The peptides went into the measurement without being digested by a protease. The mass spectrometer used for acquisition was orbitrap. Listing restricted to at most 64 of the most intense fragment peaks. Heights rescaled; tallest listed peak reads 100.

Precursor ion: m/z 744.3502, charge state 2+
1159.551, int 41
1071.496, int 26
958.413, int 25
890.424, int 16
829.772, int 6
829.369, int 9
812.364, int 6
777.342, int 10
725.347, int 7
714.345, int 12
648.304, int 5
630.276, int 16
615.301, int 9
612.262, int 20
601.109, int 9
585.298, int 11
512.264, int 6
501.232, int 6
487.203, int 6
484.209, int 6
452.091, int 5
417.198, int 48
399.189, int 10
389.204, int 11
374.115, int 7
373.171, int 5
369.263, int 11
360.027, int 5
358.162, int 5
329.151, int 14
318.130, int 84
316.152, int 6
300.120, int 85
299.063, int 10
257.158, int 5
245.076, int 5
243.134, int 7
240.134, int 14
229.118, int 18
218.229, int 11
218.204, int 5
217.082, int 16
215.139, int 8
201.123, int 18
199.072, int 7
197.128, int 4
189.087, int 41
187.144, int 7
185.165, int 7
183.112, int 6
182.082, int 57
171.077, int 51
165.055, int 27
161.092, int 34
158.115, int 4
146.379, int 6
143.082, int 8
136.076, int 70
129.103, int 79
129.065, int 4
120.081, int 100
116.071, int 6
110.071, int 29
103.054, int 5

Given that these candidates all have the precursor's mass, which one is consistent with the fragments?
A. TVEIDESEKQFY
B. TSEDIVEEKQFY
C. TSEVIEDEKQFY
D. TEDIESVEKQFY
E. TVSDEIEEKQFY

(C)
Matching b and y ions: 6 for A, 7 for B, 11 for C, 5 for D and 6 for E.

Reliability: confident
Peak labels:
* 120.081 = imm. F
* 136.076 = imm. Y
* 161.092 = a2
* 171.077 = b2-H2O
* 182.082 = y1
* 189.087 = b2
* 199.072 = internal SE-H2O
* 201.123 = internal EV-CO
* 215.139 = internal IE-CO
* 217.082 = internal SE
* 229.118 = internal EV
* 243.134 = internal IE
* 245.076 = internal ED
* 300.120 = b3-H2O
* 316.152 = internal SEV
* 318.130 = b3
* 329.151 = y2
* 358.162 = internal IED
* 373.171 = internal DEK
* 389.204 = a4
* 399.189 = b4-H2O
* 417.198 = b4
* 487.203 = internal IEDE
* 501.232 = internal DEKQ
* 512.264 = b5-H2O
* 585.298 = y4
* 714.345 = y5
* 829.369 = y6
* 958.413 = y7
* 1071.496 = y8
* 1159.551 = b10